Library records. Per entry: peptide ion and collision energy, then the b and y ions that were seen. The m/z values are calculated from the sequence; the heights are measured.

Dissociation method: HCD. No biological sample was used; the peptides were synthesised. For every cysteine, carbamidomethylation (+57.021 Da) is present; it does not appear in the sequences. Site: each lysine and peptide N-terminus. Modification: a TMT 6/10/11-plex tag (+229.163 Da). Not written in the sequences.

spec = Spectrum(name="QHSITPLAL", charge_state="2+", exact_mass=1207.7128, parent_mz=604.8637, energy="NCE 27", productMz=[132.102, 203.139, 316.223, 348.206, 358.229, 398.729, 413.276, 447.256, 495.288, 503.798, 514.324, 539.316, 582.320, 695.404, 796.451, 1006.588, 1077.625], i=[3, 8, 3, 4, 2, 37, 55, 24, 5, 100, 14, 86, 5, 23, 73, 5, 2], label=["y1", "y2", "y3", "b4²⁺", "b1", "b5²⁺", "y4", "b6²⁺", "b2", "b7²⁺", "y5", "b8²⁺", "b3", "b4", "b5", "b7", "b8"])

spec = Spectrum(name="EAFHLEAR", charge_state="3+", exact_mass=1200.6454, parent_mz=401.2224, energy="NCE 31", productMz=[175.119, 246.156, 313.174, 357.692, 359.213, 375.199, 386.709, 414.234, 422.227, 430.250, 478.756, 488.283, 514.274, 577.318, 625.342, 714.377, 772.410, 843.447], i=[15, 44, 24, 22, 18, 41, 1, 3, 3, 69, 3, 79, 1, 100, 14, 7, 2, 2], label=["y1", "y2", "y5²⁺", "b4²⁺", "b1", "y3", "y6²⁺", "b5²⁺", "y7²⁺", "b2", "b6²⁺", "y4", "b7²⁺", "b3", "y5", "b4", "y6", "y7"])

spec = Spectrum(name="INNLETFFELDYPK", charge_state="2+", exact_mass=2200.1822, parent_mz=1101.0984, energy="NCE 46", productMz=[343.254, 376.276, 457.297, 473.328, 571.340, 636.392, 684.424, 751.419, 813.467, 914.514, 1061.583, 1208.651], i=[49, 62, 53, 100, 74, 27, 27, 3, 32, 17, 5, 2], label=["b1", "y1", "b2", "y2", "b3", "y3", "b4", "y4", "b5", "b6", "b7", "b8"])

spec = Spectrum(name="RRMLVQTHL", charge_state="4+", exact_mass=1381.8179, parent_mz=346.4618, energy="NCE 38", productMz=[132.102, 181.462, 193.639, 225.142, 262.837, 269.161, 271.690, 295.860, 337.210, 338.546, 370.208, 386.271, 393.752, 443.286, 507.316, 786.497], i=[50, 26, 4, 25, 35, 41, 23, 12, 31, 28, 8, 6, 68, 100, 64, 6], label=["y1", "b2³⁺", "b1²⁺", "b3³⁺", "b4³⁺", "y2", "b2²⁺", "b5³⁺", "b3²⁺", "b6³⁺", "y3", "b1", "b4²⁺", "b5²⁺", "b6²⁺", "b4"])

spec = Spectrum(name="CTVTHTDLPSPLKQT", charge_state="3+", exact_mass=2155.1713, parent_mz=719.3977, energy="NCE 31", productMz=[408.263, 414.715, 451.779, 465.239, 500.305, 522.753, 556.847, 579.295, 590.317, 605.382, 627.821, 671.337, 691.365, 718.466, 815.519, 828.424, 902.551, 999.604, 1044.498, 1112.688, 1157.582, 1227.715, 1328.762], i=[15, 10, 1, 10, 12, 100, 1, 27, 5, 5, 4, 3, 9, 1, 14, 2, 6, 26, 5, 2, 4, 2, 1], label=["y5²⁺", "b5²⁺", "y6²⁺", "b6²⁺", "y7²⁺", "b7²⁺", "y8²⁺", "b8²⁺", "b3", "y3", "b9²⁺", "b10²⁺", "b4", "y4", "y5", "b5", "y6", "y7", "b7", "y8", "b8", "y9", "y10"])

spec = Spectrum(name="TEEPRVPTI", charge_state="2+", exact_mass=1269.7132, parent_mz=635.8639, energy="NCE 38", productMz=[233.150, 330.202, 331.218, 421.732, 429.271, 460.260, 471.266, 519.793, 570.317, 585.372, 589.303, 682.425, 686.356, 811.467, 842.457, 940.510, 941.525], i=[9, 34, 14, 67, 4, 29, 10, 3, 11, 4, 94, 100, 2, 8, 1, 7, 4], label=["y2", "y3", "b1", "b5²⁺", "y4", "b2", "b6²⁺", "b7²⁺", "b8²⁺", "y5", "b3", "y6", "b4", "y7", "b5", "y8", "b6"])

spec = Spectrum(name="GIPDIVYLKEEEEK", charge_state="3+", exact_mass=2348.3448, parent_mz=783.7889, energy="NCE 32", productMz=[287.192, 376.276, 400.276, 505.318, 612.355, 625.356, 634.361, 681.898, 725.440, 729.460, 763.429, 793.982, 812.964, 824.508, 858.503, 869.506, 892.446, 923.024, 927.019, 975.545, 987.545, 1032.087, 1100.655, 1249.704, 1362.788, 1525.851], i=[14, 16, 61, 10, 33, 10, 10, 11, 8, 17, 30, 15, 8, 11, 11, 44, 12, 10, 4, 100, 17, 5, 3, 5, 3, 3], label=["b1", "y1", "b2", "y2", "b4", "y6²⁺", "y3", "y7²⁺", "b5", "b9²⁺", "y8²⁺", "b10²⁺", "y9²⁺", "b6", "b11²⁺", "y10²⁺", "y5", "b12²⁺", "y11²⁺", "y12²⁺", "b13²⁺", "y13²⁺", "b8", "y6", "y7", "y8"])

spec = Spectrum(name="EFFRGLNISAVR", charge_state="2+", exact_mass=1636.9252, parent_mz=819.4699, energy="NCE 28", productMz=[175.119, 274.187, 345.224, 359.213, 432.257, 506.281, 545.341, 547.303, 566.833, 603.845, 640.367, 647.361, 653.350, 659.383, 682.880, 732.414, 772.468, 809.451, 829.489, 979.556, 1093.599, 1132.659, 1206.683, 1279.727, 1293.715, 1364.752, 1463.821], i=[100, 8, 3, 26, 7, 14, 7, 8, 4, 5, 67, 26, 12, 6, 38, 39, 4, 12, 38, 3, 8, 3, 5, 6, 7, 15, 48], label=["y1", "y2", "y3", "b1", "y4", "b2", "y5", "b7²⁺", "y10²⁺", "b8²⁺", "y11²⁺", "b9²⁺", "b3", "y6", "b10²⁺", "b11²⁺", "y7", "b4", "y8", "b6", "b7", "y10", "b8", "y11", "b9", "b10", "b11"])

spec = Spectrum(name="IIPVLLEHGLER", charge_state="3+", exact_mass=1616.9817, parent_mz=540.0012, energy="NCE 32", productMz=[175.119, 304.162, 306.167, 343.254, 370.688, 417.246, 427.230, 456.338, 474.267, 483.772, 553.391, 572.868, 581.833, 601.379, 611.326, 638.375, 652.460, 657.921, 722.442, 740.369, 765.544, 853.453, 878.628, 966.537, 1007.670, 1065.605, 1162.658], i=[14, 3, 55, 10, 12, 5, 23, 72, 61, 16, 3, 11, 8, 7, 76, 2, 100, 3, 6, 65, 83, 48, 15, 19, 25, 2, 3], label=["y1", "y2", "y5²⁺", "b1", "y6²⁺", "y3", "y7²⁺", "b2", "y4", "y8²⁺", "b3", "b8²⁺", "y10²⁺", "b9²⁺", "y5", "y11²⁺", "b4", "b10²⁺", "b11²⁺", "y6", "b5", "y7", "b6", "y8", "b7", "y9", "y10"])

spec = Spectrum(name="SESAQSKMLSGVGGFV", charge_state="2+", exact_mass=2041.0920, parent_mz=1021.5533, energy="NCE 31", productMz=[265.155, 317.202, 379.198, 446.245, 478.266, 533.277, 535.287, 604.314, 622.320, 654.355, 710.897, 732.373, 735.404, 754.413, 782.924, 819.405, 832.458, 860.969, 889.480, 963.014, 1176.662, 1223.702, 1307.703, 1310.734, 1420.787, 1438.793, 1507.819, 1509.830, 1596.862], i=[3, 8, 2, 18, 3, 9, 2, 10, 9, 30, 48, 12, 5, 39, 64, 6, 100, 55, 68, 82, 5, 5, 6, 7, 10, 3, 6, 4, 4], label=["y2", "b1", "y4", "b2", "y5", "b3", "y6", "b4", "y7", "b8²⁺", "b9²⁺", "b5", "y8", "b10²⁺", "b11²⁺", "b6", "b12²⁺", "b13²⁺", "b14²⁺", "b15²⁺", "b7", "y10", "b8", "y11", "b9", "y12", "b10", "y13", "y14"])

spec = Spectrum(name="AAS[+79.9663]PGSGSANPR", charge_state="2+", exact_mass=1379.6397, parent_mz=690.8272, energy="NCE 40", productMz=[175.119, 272.172, 301.207, 372.244, 386.215, 457.252, 601.305, 688.337, 745.359, 842.411], i=[22, 38, 60, 38, 5, 4, 12, 10, 8, 100], label=["y1", "y2", "b1", "b2", "y3", "y4", "y6", "y7", "y8", "y9"])

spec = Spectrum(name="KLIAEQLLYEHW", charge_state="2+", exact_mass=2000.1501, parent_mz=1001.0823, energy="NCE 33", productMz=[205.097, 342.156, 471.199, 571.371, 587.428, 627.913, 634.262, 684.455, 700.512, 747.346, 765.987, 813.596, 830.508, 860.430, 884.633, 899.037, 988.489, 1013.676, 1141.734, 1188.568, 1254.819, 1367.903, 1530.966, 1660.009], i=[6, 91, 19, 50, 22, 100, 17, 97, 12, 7, 34, 14, 69, 3, 8, 30, 2, 18, 21, 3, 27, 30, 14, 16], label=["y1", "y2", "y3", "b6²⁺", "b1", "b7²⁺", "y4", "b8²⁺", "b2", "y5", "b9²⁺", "b3", "b10²⁺", "y6", "b4", "b11²⁺", "y7", "b5", "b6", "y9", "b7", "b8", "b9", "b10"])